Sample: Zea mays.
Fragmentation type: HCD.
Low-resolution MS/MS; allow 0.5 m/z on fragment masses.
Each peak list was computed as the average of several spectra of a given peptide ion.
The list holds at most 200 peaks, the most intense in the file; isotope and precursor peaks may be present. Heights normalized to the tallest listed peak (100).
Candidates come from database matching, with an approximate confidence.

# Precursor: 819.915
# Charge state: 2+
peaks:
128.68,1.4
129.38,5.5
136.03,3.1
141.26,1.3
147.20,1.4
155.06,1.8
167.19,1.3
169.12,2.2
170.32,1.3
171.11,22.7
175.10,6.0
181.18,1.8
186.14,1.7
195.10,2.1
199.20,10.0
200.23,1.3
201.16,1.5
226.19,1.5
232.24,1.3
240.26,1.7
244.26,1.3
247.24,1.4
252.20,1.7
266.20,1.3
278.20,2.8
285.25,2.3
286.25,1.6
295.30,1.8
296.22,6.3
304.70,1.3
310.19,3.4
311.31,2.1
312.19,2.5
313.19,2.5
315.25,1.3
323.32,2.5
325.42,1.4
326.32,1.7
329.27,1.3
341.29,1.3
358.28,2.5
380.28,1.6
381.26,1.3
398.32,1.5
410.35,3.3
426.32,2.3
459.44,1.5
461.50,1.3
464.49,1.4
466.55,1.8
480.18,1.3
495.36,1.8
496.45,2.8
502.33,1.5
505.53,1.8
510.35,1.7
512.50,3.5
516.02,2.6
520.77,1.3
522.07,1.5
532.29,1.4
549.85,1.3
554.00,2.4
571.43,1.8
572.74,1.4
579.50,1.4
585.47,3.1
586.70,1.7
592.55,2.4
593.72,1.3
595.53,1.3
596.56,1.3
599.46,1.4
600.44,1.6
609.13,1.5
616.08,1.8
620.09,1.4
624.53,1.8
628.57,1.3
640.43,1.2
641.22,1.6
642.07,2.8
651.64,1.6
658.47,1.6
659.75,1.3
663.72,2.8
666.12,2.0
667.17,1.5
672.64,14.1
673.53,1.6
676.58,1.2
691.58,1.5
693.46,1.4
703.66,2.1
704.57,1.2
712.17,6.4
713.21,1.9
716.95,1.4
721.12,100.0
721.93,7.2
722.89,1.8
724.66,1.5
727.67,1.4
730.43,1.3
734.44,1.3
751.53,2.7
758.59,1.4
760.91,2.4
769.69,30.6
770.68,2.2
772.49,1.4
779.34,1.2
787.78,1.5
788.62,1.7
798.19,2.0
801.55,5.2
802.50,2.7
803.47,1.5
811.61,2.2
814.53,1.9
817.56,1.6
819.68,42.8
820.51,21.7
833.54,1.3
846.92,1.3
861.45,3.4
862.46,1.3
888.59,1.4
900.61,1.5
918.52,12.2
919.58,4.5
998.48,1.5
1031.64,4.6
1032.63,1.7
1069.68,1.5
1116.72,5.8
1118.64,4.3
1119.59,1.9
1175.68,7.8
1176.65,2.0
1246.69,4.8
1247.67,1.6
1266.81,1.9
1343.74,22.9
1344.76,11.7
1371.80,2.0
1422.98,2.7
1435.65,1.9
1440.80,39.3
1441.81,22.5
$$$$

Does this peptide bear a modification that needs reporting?
No reportable modification.

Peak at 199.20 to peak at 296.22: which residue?
Spacing 97.02 -> proline (P), residue mass 97.05.

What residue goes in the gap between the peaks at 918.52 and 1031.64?
The two peaks differ by 113.12; this matches leucine or isoleucine (L/I), residue mass 113.08.

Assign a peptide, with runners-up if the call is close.
#1 TPPPAGSIGGYESLHR: very strong

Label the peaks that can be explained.
721.12 is y14^2; 1440.80 is y14; 769.69 is y15^2; 1343.74 is y13; 171.11 is a2; 1441.81 is y14+i; 672.64 is y13^2; 918.52 is y8; 1344.76 is y13+i; 199.20 is b2; 1175.68 is y11; 296.22 is b3; 175.10 is y1; 1246.69 is y12; 1031.64 is y9; 919.58 is y8+i; 1118.64 is y10; 512.50 is y4; 861.45 is y7; 136.03 is imm(Y); 278.20 is b3-H2O; 312.19 is y2; 1176.65 is y11+i; 1119.59 is y10+i; 1032.63 is y9+i; 1247.67 is y12+i; 862.46 is y7+i

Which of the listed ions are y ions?
y1, y2, y4, y7, y8, y9, y10, y11, y12, y13, y14 and y15.

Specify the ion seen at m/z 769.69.
m/z 769.69 is labelled y15^2, which refers to the last 15 residues (PPPAGSIGGYESLHR), charge 2+.

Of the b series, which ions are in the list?
b2 and b3.

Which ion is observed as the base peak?
m/z 721.12 is due to y14^2, that is, the last 14 residues (PPAGSIGGYESLHR), charge 2+.